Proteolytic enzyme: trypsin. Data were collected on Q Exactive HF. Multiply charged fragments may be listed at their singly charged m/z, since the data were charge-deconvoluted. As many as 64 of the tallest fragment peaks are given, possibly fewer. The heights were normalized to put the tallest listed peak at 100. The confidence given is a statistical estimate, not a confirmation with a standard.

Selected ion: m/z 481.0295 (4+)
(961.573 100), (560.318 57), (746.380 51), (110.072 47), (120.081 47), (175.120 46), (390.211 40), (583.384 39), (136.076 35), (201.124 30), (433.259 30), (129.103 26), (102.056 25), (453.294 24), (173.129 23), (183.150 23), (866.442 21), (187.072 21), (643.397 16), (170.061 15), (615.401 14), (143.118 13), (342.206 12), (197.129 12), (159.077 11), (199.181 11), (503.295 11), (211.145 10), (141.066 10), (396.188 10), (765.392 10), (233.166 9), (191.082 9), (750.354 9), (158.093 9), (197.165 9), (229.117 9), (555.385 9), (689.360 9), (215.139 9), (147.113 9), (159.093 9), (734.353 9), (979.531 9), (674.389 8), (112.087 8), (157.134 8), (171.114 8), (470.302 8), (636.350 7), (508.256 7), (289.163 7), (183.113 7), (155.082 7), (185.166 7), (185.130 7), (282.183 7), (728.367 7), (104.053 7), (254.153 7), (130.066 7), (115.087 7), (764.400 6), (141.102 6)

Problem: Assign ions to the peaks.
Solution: 102.056 [imm. E], 112.087 [imm. R-NH3], 120.081 [imm. F], 136.076 [imm. Y], 158.093 [y(1)-NH3], 175.120 [y(1)], 254.153 [y(4)++], 433.259 [b(3)], 615.401 [a(5)], 636.350 [y(5)], 643.397 [b(5)], 765.392 [y(6)], 866.442 [y(7)], 979.531 [y(8)]

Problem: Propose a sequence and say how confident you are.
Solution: RIYPIVTVITEEGFKR
ID confidence: confident
Other candidates: n/a

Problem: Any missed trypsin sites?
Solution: Yes; the enzyme missed 2, after R1 and K15.

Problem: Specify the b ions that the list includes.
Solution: b3 and b5.

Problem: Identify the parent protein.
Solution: Proteasome subunit beta (prcB, A0ABY3ZBB1), residues 214 to 229.

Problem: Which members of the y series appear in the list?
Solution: y1, y4, y5, y6, y7 and y8.